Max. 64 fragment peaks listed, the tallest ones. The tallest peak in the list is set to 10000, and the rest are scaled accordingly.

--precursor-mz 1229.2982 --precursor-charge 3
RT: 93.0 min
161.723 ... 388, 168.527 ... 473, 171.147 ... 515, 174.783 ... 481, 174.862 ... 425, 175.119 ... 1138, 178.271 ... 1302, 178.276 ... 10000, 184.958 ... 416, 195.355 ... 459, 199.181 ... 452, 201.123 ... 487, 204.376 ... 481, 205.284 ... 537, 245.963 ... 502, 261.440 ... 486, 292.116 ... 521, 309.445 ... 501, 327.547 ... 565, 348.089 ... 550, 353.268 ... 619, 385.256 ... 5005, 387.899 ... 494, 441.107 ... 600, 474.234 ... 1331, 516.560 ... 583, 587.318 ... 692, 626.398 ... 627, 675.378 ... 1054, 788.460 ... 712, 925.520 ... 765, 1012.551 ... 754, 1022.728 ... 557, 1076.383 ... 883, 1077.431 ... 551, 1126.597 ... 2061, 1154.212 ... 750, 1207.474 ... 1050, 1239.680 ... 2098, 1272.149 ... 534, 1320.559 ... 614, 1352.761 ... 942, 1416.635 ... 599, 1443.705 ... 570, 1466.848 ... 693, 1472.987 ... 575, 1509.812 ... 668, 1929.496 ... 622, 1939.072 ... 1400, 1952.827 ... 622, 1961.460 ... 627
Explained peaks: 175.12 is y1 +R | 385.26 is y3 +PL | 626.40 is y5 +QI | 925.52 is y8 +NAN | 1012.55 is y9 +S | 1126.60 is y10 +N | 1239.68 is y11 +L | 1352.76 is y12 +I | 1939.07 is y17 | 1207.47 is b11 | 1320.56 is b12 +L | 1076.38 is b10-H2O | 474.23 is PTFQ internal | 587.32 is PTFQL internal
Putative IDs:
- PENTSM[+15.9949]DTDSLLLNSLPTFQLILNSNANQIPLR	fairly high
Modified residues: oxidation on M6; Monoisotopic mass: 3684.8669 Da; Precursor mass error: +1.6 ppm; Share of listed intensity explained: 38%; Cleavages seen: 11 of 32; Source protein: Minichromosome maintenance protein 5 (MCM5, P29496); Neutral mass: 3684.873 Da; Termini: one end was not made by the enzyme; Residues the ladder does not order: P1-L11, L13-L16, P17-L21, N26-N28, Q29-I30, P31-L32

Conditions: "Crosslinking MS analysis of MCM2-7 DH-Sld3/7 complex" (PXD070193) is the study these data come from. Biological source: Saccharomyces cerevisiae. Sample conditions: run type: fraction series; material: purified MCM2-7 double hexamer-Sld3/Sld7 protein complex; treatment: BS3 crosslinking; dose: 5 mM BS3; extract: tryptic peptides, size exclusion enriched crosslinked peptides; fraction: SEC fraction 5. Protein cleavage by trypsin. Analysis was carried out on Orbitrap Fusion Lumos.